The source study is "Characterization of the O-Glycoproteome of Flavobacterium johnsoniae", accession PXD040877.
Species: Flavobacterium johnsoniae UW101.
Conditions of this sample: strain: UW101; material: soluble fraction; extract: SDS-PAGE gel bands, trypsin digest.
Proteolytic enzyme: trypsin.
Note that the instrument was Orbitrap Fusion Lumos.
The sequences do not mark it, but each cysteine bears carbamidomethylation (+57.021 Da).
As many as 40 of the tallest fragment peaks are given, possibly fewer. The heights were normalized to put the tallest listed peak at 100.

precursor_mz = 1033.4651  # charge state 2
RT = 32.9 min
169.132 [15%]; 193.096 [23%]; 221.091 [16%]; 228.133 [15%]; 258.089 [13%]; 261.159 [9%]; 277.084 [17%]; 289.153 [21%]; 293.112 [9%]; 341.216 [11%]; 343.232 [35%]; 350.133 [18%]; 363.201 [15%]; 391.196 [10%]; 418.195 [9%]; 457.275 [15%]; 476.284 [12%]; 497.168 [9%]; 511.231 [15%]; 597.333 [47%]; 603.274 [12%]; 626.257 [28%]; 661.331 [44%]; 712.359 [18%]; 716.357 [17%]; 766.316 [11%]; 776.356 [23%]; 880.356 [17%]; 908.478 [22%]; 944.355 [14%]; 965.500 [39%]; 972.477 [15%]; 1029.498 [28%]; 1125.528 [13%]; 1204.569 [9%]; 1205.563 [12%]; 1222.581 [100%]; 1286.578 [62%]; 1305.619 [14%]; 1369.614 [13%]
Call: LGLGYEM(ox)PCGPVDGM(ox)NPVK
Reliability: highly likely, 90%
Other candidates: none
Modifications: oxidation on M7 and oxidation on M15
Error: -7.8 ppm
Intensity explained: 71%
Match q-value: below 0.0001
Protein match: Pyruvate dehydrogenase E1 component subunit alpha (pdhA, A5FJN8)
Protein positions: 196-214
Order taken from the database: L1-G4, Y5-M7, P8-C9, P11-V12, G14-M15, P17-K19
Ions assigned:
- 343.232: y3 +PVK
- 457.275: y4 +N
- 661.331: y6 +GM(ox)
- 776.356: y7 +D
- 972.477: y9 +PV
- 1029.498: y10 +G
- 1286.578: y12 +PC
- 341.216: b4
- 597.333: y6-CH4SO
- 712.359: y7-CH4SO
- 908.478: y9-CH4SO
- 965.500: y10-CH4SO
- 1125.528: y11-CH4SO
- 1222.581: y12-CH4SO
- 1369.614: y13-CH4SO
- 716.357: b7-CH4SO
- 228.133: int GLG
- 350.133: int GYE
- 391.196: int GLGY
- 497.168: int GYEM(ox)
- 511.231: int PCGPV
- 626.257: int PCGPVD